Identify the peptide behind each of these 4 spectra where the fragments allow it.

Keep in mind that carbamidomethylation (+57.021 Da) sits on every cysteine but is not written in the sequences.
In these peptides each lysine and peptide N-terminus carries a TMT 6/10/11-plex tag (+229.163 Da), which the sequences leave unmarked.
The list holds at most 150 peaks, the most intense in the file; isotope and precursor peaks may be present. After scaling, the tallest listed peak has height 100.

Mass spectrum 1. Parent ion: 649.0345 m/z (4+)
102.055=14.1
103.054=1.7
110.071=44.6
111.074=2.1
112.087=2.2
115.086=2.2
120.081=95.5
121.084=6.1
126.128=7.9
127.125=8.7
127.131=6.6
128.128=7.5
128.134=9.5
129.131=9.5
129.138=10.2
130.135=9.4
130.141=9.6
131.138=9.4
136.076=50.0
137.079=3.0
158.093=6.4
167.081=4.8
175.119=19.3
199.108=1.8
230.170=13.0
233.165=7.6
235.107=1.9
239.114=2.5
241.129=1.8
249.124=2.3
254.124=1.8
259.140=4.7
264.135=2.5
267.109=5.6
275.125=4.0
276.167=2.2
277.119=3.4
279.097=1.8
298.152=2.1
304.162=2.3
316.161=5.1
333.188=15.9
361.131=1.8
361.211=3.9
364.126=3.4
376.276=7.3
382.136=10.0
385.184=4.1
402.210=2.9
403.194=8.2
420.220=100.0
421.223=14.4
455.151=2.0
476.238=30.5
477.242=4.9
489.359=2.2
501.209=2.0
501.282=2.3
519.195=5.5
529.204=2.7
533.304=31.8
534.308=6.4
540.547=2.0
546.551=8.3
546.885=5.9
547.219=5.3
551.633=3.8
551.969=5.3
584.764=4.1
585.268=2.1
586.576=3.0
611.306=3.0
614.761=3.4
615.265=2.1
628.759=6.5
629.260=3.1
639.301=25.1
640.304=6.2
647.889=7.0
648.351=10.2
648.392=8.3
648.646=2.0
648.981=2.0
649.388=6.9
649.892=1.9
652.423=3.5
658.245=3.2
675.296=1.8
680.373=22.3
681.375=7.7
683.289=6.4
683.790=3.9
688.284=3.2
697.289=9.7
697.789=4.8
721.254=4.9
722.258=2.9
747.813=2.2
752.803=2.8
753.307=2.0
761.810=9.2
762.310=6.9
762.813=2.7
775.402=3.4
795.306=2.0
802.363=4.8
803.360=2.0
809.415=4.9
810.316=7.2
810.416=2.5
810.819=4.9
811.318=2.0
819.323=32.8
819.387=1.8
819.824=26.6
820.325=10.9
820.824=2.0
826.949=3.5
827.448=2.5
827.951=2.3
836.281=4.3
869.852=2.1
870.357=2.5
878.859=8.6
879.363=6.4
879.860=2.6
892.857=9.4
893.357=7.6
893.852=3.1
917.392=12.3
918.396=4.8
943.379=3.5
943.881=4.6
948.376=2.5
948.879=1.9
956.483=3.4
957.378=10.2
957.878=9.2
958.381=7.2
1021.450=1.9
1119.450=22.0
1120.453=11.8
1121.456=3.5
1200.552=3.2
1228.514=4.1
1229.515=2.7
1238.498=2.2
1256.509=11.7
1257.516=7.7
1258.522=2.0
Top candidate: MDYYDSDHHEDFEFISGTR
Reliability: high
Modifications: only the fixed ones; Molecular formula: C111[13C]4H158N27[15N]O39S; Calculated monoisotopic mass: 2592.1066 Da; Backbone bonds with an ion: 17 of 18; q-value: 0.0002
Annotated peaks: 102.06 -> imm(E); 110.07 -> imm(H); 111.07 -> imm(H) 13C; 112.09 -> imm(R-NH3); 120.08 -> imm(F); 121.08 -> imm(F) 13C; 126.13 -> tag reporter; 127.13 -> tag reporter; 127.13 -> tag reporter; 128.13 -> tag reporter; 128.13 -> tag reporter; 129.13 -> tag reporter; 129.14 -> tag reporter; 130.14 -> tag reporter; 130.14 -> tag reporter; 131.14 -> tag reporter; 136.08 -> imm(Y); 137.08 -> imm(Y) 13C; 158.09 -> y1-NH3; 175.12 -> y1; 230.17 -> intact tag; 239.11 -> int HE-CO; 249.12 -> int FE-CO; 259.14 -> y2-NH3; 267.11 -> int HE; 275.13 -> int HH; 276.17 -> y2; 277.12 -> int FE; 279.10 -> int DY; 316.16 -> y3-NH3; 333.19 -> y3; 361.21 -> b1; 364.13 -> int HED-H2O; 382.14 -> int HED; 402.21 -> y4-H2O; 403.19 -> y4-NH3; 420.22 -> y4; 421.22 -> y4 13C; 455.15 -> int DSDH; 476.24 -> b2; 477.24 -> b2 13C; 519.20 -> int DHHE; 529.20 -> int HEDF; 533.30 -> y5; 534.31 -> y5 13C; 546.55 -> b11^3+; 546.89 -> b11^3+ 13C; 547.22 -> b11^3+ 13C2; 611.31 -> a3; 628.76 -> b8^2+; 629.26 -> b8^2+ 13C; 639.30 -> b3; 640.30 -> b3 13C; 680.37 -> y6; 681.38 -> y6 13C; 688.28 -> b9-H2O^2+; 697.29 -> b9^2+; 697.79 -> b9^2+ 13C; 752.80 -> b10-H2O^2+; 753.31 -> b10-H2O^2+ 13C; 761.81 -> b10^2+; 762.31 -> b10^2+ 13C; 762.81 -> b10^2+ 13C2; 802.36 -> b4; 803.36 -> b4 13C; 809.42 -> y7; 810.32 -> b11-H2O^2+; 810.42 -> y7 13C; 810.82 -> b11-H2O^2+ 13C; 811.32 -> b11-H2O^2+ 13C2; 819.32 -> b11^2+; 819.82 -> b11^2+ 13C; 820.33 -> b11^2+ 13C2; 820.82 -> b11^2+ 13C3; 892.86 -> b12^2+; 893.36 -> b12^2+ 13C; 893.85 -> b12^2+ 13C2; 917.39 -> b5; 918.40 -> b5 13C; 948.38 -> b13-H2O^2+; 948.88 -> b13-H2O^2+ 13C; 956.48 -> y8; 957.38 -> b13^2+; 957.88 -> b13^2+ 13C; 958.38 -> b13^2+ 13C2; 1119.45 -> b7; 1120.45 -> b7 13C; 1121.46 -> b7 13C2; 1200.55 -> y10; 1228.51 -> a8; 1229.52 -> a8 13C; 1238.50 -> b8-H2O; 1256.51 -> b8; 1257.52 -> b8 13C; 1258.52 -> b8 13C2

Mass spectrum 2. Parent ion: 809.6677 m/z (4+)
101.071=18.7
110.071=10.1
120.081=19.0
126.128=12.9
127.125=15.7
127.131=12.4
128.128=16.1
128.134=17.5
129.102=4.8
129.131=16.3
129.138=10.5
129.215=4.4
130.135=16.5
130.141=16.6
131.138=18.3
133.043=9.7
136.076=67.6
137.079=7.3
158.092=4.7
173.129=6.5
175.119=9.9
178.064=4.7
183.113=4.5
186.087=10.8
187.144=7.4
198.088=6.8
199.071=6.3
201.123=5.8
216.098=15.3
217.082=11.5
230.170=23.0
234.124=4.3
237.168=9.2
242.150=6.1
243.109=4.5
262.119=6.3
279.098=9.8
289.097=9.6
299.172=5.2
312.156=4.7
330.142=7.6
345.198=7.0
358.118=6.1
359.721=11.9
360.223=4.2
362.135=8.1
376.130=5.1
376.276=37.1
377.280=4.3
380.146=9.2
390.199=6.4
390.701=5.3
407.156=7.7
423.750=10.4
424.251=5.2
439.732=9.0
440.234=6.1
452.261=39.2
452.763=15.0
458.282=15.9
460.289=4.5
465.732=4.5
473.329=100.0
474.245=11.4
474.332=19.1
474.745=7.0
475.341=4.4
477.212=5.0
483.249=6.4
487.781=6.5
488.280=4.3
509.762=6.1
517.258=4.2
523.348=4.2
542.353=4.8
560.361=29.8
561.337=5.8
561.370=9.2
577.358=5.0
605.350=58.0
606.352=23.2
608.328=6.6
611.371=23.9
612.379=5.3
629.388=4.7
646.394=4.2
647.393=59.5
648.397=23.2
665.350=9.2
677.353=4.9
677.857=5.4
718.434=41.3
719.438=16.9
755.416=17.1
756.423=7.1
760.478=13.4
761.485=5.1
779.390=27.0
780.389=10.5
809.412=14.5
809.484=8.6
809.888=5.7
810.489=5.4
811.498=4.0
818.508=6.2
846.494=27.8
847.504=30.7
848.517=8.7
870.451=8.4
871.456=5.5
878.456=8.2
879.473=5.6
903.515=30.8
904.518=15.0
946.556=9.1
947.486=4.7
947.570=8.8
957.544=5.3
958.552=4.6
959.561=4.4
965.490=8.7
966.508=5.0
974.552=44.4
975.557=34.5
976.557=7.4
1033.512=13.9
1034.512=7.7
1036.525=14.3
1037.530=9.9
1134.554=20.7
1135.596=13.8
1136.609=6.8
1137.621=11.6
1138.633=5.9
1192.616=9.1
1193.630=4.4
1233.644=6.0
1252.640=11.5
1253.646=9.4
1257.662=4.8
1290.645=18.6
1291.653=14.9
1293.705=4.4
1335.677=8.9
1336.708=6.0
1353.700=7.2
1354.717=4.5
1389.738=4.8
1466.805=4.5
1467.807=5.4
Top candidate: DLFLQGAYDTISQNFGTCQSLSSPK
Reliability: high
Modifications: only the fixed ones; Molecular formula: C137[13C]8H225N33[15N]2O46S; Calculated monoisotopic mass: 3234.6273 Da; Backbone bonds with an ion: 17 of 24; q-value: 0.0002
Annotated peaks: 101.07 -> imm(Q); 120.08 -> imm(F); 126.13 -> tag reporter; 127.13 -> tag reporter; 127.13 -> tag reporter; 128.13 -> tag reporter; 128.13 -> tag reporter; 129.13 -> tag reporter; 129.14 -> tag reporter; 130.14 -> tag reporter; 130.14 -> tag reporter; 131.14 -> tag reporter; 133.04 -> imm(C(cam)); 136.08 -> imm(Y); 137.08 -> imm(Y) 13C; 158.09 -> int QG-CO; 173.13 -> int IS-CO; 183.11 -> int IS-H2O; 186.09 -> int QG; 198.09 -> int SQ-H2O; 199.07 -> int DT-H2O; 201.12 -> int IS; 216.10 -> int SQ; 217.08 -> int DT; 230.17 -> intact tag; 234.12 -> int NF-CO; 237.17 -> y2^2+; 242.15 -> int LQ; 243.11 -> int QN; 262.12 -> int NF; 279.10 -> int YD; 289.10 -> int CQ; 299.17 -> int LQG; 330.14 -> int SQN; 345.20 -> b1; 358.12 -> int CQS-H2O; 362.14 -> int YDT-H2O; 376.13 -> int CQS; 376.28 -> y1; 377.28 -> y1 13C; 380.15 -> int YDT; 407.16 -> int GAYD; 458.28 -> b2; 473.33 -> y2; 474.33 -> y2 13C; 477.21 -> int SQNF; 542.35 -> y3-H2O; 560.36 -> y3; 577.36 -> a3; 605.35 -> b3; 606.35 -> b3 13C; 629.39 -> y4-H2O; 647.39 -> y4; 648.40 -> y4 13C; 718.43 -> b4; 719.44 -> b4 13C; 760.48 -> y5; 761.49 -> y5 13C; 846.49 -> b5; 847.50 -> y6; 903.52 -> b6; 904.52 -> b6 13C; 946.56 -> a7; 974.55 -> b7; 975.56 -> b7 13C; 976.56 -> b7 13C2; 1135.60 -> y8; 1136.61 -> y8 13C; 1137.62 -> b8; 1138.63 -> b8 13C; 1252.64 -> b9; 1253.65 -> b9 13C; 1335.68 -> b10-H2O; 1353.70 -> b10

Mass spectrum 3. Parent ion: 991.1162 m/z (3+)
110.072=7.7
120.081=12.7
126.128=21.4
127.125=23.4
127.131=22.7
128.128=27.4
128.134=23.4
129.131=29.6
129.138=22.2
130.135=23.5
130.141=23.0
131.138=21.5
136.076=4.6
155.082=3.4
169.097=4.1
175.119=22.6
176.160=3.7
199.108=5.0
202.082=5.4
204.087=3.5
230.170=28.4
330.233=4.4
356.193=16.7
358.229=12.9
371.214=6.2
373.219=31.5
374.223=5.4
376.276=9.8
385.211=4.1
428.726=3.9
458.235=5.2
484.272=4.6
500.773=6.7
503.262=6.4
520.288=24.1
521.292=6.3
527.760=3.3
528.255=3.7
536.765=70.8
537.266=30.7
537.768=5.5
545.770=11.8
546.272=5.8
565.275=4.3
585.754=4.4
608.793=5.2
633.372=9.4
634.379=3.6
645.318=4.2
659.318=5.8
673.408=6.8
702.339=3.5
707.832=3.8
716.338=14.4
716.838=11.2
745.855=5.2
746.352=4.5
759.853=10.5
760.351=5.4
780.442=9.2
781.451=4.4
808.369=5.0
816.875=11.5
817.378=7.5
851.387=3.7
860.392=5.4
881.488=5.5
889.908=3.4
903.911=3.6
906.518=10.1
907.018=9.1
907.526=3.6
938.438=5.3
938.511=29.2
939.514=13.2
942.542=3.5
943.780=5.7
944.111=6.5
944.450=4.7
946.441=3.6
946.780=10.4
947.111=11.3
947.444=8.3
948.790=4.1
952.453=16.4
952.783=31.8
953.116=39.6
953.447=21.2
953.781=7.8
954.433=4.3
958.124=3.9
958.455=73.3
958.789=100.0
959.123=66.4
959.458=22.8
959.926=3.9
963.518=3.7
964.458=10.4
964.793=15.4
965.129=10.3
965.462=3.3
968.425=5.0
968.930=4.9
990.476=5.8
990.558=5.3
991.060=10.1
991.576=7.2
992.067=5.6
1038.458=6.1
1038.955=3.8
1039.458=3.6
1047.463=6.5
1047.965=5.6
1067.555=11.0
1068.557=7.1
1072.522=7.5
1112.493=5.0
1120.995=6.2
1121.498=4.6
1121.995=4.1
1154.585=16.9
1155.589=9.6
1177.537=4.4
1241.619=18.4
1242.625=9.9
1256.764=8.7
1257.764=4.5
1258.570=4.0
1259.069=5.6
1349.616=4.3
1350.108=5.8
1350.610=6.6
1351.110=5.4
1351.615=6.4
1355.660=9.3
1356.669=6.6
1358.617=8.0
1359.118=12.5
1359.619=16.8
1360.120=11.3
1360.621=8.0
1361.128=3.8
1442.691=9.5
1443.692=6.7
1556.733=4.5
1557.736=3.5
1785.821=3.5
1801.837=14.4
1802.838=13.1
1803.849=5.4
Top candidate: QGS[Phospho]RESTDGSTNSNSSEGTFIFPTR
Reliability: fairly high
Competing matches: QGSRES[Phospho]TDGSTNSNSSEGTFIFPTR [very low]
The fragments leave the site open.
Modifications: phosphorylation on S3; Molecular formula: C116[13C]4H189N35[15N]O50P; Calculated monoisotopic mass: 2970.3195 Da; Backbone bonds with an ion: 16 of 24
Annotated peaks (first sequence): 120.08 -> imm(F); 126.13 -> tag reporter; 127.13 -> tag reporter; 127.13 -> tag reporter; 128.13 -> tag reporter; 128.13 -> tag reporter; 129.13 -> tag reporter; 129.14 -> tag reporter; 130.14 -> tag reporter; 130.14 -> tag reporter; 131.14 -> tag reporter; 175.12 -> y1; 199.11 -> int PT; 202.08 -> int NS; 230.17 -> intact tag; 330.23 -> a1; 356.19 -> y3-NH3; 358.23 -> b1; 373.22 -> y3; 374.22 -> y3 13C; 385.21 -> b5-H3PO4^2+; 428.73 -> b6-H3PO4^2+; 484.27 -> b3-H3PO4; 503.26 -> y4-NH3; 520.29 -> y4; 521.29 -> y4 13C; 536.77 -> b8-H3PO4^2+; 537.27 -> b8-H3PO4^2+ 13C; 537.77 -> b8-H3PO4^2+ 13C2; 565.28 -> b9-H3PO4^2+; 585.75 -> b8^2+; 608.79 -> b10-H3PO4^2+; 633.37 -> y5; 634.38 -> y5 13C; 659.32 -> b11-H3PO4^2+; 716.34 -> b12-H3PO4^2+; 716.84 -> b12-H3PO4^2+ 13C; 759.85 -> b13-H3PO4^2+; 760.35 -> b13-H3PO4^2+ 13C; 780.44 -> y6; 781.45 -> y6 13C; 816.88 -> b14-H3PO4^2+; 817.38 -> b14-H3PO4^2+ 13C; 860.39 -> b15-H3PO4^2+; 881.49 -> y7; 903.91 -> b16-H3PO4^2+; 938.51 -> y8; 939.51 -> y8 13C; 954.43 -> b6; 958.46 -> prec-H3PO4^3+; 958.79 -> prec-H3PO4^3+ 13C; 959.12 -> prec-H3PO4^3+ 13C2; 959.46 -> prec-H3PO4^3+ 13C3; 968.43 -> b17-H3PO4^2+; 968.93 -> b17-H3PO4^2+ 13C; 1047.46 -> b19-H3PO4^2+; 1047.97 -> b19-H3PO4^2+ 13C; 1067.56 -> y9; 1068.56 -> y9 13C; 1072.52 -> b8-H3PO4; 1121.00 -> b20-H3PO4^2+; 1121.50 -> b20-H3PO4^2+ 13C; 1122.00 -> b20-H3PO4^2+ 13C2; 1154.59 -> y10; 1155.59 -> y10 13C; 1177.54 -> b21-H3PO4^2+; 1241.62 -> y11; 1242.63 -> y11 13C; 1258.57 -> y24-H3PO4^2+; 1259.07 -> y24-H3PO4^2+ 13C; 1355.66 -> y12; 1356.67 -> y12 13C; 1442.69 -> y13; 1443.69 -> y13 13C; 1556.73 -> y14; 1557.74 -> y14 13C; 1801.84 -> y17; 1802.84 -> y17 13C; 1803.85 -> y17 13C2

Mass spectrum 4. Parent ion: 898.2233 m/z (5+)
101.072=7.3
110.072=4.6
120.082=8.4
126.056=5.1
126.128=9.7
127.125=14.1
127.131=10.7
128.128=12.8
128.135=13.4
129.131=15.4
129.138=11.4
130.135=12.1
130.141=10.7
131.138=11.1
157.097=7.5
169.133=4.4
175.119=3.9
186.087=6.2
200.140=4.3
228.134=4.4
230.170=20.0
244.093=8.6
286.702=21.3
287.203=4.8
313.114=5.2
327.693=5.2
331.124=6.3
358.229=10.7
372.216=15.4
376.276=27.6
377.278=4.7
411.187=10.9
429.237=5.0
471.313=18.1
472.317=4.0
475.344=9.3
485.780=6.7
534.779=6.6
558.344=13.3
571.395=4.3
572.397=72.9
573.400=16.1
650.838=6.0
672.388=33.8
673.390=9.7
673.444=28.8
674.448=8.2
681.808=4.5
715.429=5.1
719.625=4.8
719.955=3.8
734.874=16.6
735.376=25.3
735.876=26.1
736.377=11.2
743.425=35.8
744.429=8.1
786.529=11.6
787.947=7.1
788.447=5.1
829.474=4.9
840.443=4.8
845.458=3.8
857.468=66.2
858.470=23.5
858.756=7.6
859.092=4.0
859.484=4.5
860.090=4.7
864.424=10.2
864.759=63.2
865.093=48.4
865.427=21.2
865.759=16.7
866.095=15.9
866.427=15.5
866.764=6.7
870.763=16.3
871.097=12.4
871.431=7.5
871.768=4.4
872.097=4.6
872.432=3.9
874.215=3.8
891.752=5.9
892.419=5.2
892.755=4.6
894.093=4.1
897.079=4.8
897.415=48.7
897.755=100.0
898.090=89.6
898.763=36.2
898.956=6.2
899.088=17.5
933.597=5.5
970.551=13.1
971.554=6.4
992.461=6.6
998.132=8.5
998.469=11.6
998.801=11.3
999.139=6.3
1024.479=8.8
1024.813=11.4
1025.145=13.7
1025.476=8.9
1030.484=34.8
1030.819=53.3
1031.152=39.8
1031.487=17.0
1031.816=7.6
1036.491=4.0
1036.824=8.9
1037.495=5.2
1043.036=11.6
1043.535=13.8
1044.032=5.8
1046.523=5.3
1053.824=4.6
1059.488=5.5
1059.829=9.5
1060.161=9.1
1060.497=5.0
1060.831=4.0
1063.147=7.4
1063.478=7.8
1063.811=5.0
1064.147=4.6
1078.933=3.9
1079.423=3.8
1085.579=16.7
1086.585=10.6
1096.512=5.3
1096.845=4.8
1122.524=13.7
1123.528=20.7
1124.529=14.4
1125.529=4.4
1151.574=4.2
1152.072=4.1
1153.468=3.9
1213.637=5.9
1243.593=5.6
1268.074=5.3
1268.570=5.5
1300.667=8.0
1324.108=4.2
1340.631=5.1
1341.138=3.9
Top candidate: QLSNANIDQSPPTDGHS[Phospho]DTDHEEDRDNQQFLTPVK
Reliability: low
Competing matches: QLSNANIDQSPPT[Phospho]DGHSDTDHEEDRDNQQFLTPVK [very low]; QLSNANIDQSPPTDGHSDT[Phospho]DHEEDRDNQQFLTPVK [very low]
The fragments leave the site open.
Annotated peaks (first sequence): 101.07 -> imm(Q); 110.07 -> imm(H); 120.08 -> imm(F); 126.13 -> tag reporter; 127.13 -> tag reporter; 127.13 -> tag reporter; 128.13 -> tag reporter; 128.14 -> tag reporter; 129.13 -> tag reporter; 129.14 -> tag reporter; 130.14 -> tag reporter; 130.14 -> tag reporter; 131.14 -> tag reporter; 186.09 -> int NA; 200.14 -> int NI-CO; 228.13 -> int NI; 230.17 -> intact tag; 244.09 -> int DQ; 286.70 -> y3^2+; 287.20 -> y3^2+ 13C; 313.11 -> int DQS-H2O; 331.12 -> int DQS; 358.23 -> b1; 376.28 -> y1; 377.28 -> y1 13C; 411.19 -> int PPTD; 471.31 -> b2; 472.32 -> b2 13C; 475.34 -> y2; 558.34 -> b3; 572.40 -> y3; 573.40 -> y3 13C; 672.39 -> b4; 673.39 -> b4 13C; 673.44 -> y4; 674.45 -> y4 13C; 715.43 -> a5; 743.43 -> b5; 744.43 -> b5 13C; 786.53 -> y5; 787.95 -> y11^2+; 788.45 -> y11^2+ 13C; 829.47 -> a6; 840.44 -> b6-NH3; 845.46 -> y12^2+; 857.47 -> b6; 858.47 -> b6 13C; 933.60 -> y6; 970.55 -> b7; 971.55 -> b7 13C; 1043.04 -> y15^2+; 1043.54 -> y15^2+ 13C; 1044.03 -> y15^2+ 13C2; 1063.15 -> y25^3+; 1063.48 -> y25^3+ 13C; 1063.81 -> y25^3+ 13C2; 1064.15 -> y25^3+ 13C3; 1085.58 -> b8; 1086.59 -> b8 13C; 1122.52 -> prec^4+; 1213.64 -> b9; 1300.67 -> b10

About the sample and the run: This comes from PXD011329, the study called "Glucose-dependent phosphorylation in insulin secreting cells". The biological material was derived from Rattus norvegicus. Proteolytic enzyme: trypsin. Instrument used: LTQ Orbitrap Elite.